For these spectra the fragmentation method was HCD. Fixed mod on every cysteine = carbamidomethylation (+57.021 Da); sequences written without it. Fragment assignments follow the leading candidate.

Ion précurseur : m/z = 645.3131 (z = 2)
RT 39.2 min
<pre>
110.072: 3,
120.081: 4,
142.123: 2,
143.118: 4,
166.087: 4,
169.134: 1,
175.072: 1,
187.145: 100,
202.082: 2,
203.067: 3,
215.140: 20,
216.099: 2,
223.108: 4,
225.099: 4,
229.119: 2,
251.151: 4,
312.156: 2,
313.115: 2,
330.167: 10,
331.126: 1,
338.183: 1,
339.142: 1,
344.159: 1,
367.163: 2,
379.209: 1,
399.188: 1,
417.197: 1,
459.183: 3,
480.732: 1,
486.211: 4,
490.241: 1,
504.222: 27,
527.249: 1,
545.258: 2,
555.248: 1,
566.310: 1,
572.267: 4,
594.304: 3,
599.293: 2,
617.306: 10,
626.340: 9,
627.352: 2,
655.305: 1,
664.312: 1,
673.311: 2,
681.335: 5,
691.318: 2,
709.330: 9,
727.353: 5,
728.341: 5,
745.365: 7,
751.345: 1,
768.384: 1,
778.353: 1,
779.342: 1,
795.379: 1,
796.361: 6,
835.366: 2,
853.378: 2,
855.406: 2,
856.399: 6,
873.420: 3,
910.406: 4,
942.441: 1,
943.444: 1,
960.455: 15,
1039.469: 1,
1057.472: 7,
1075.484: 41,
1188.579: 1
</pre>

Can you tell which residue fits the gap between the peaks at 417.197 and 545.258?
The gap amounts to 128.061; the matching residue is glutamine (Q) at residue mass 128.059.

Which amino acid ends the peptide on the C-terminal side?
The residue is phenylalanine (F).

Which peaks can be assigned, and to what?
110.072 (imm(H)); 120.081 (imm(F)); 166.087 (y1); 175.072 (int DS-CO); 187.145 (a2); 202.082 (int SGG); 203.067 (int DS); 215.140 (b2); 216.099 (int SQ); 223.108 (y2); 225.099 (int HS); 229.119 (int LD); 251.151 (int LH); 312.156 (b3-H2O); 313.115 (int DSQ-H2O); 330.167 (b3); 331.126 (int DSQ); 338.183 (int LHS); 339.142 (int HSGG); 344.159 (int SQQ); 367.163 (y4); 379.209 (int QLH); 399.188 (b4-H2O); 417.197 (b4); 459.183 (int DSQQ); 480.732 (y9 2+); 486.211 (y5-H2O); 504.222 (y5); 527.249 (b5-H2O); 545.258 (b5); 599.293 (y6-H2O); 617.306 (y6); 655.305 (b6-H2O); 673.311 (b6); 727.353 (y7-H2O); 728.341 (y7-NH3); 745.365 (y7); 768.384 (b7-H2O); 855.406 (y8-H2O); 856.399 (y8-NH3); 873.420 (y8); 942.441 (y9-H2O); 943.444 (y9-H2O M+1); 960.455 (y9); 1057.472 (y10-H2O); 1075.484 (y10)

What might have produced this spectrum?
1) TLDSQQLHSGGF (0.99)